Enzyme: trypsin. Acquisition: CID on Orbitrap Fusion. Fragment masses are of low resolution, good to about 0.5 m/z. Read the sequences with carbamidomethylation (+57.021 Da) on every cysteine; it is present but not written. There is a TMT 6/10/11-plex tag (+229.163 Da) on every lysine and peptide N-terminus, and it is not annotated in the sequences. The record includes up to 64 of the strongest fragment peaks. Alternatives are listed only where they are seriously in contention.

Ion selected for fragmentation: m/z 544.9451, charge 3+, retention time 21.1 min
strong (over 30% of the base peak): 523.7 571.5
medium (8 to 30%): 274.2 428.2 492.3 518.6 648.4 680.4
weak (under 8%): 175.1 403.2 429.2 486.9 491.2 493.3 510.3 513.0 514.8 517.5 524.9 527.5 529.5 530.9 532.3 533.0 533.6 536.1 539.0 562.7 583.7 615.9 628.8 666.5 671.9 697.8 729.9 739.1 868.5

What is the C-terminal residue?
Arginine, written R.

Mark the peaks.
274.2 (y2), 571.5 (y9++), 492.3 (b2), 615.9 (b8++), 680.4 (b9++), 729.9 (b10++), 493.3 (b2 iso1)

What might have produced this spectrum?
M[+15.9949]DPLRNEEEVR
Confidence: 99%

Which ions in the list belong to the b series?
b2, b8, b9 and b10.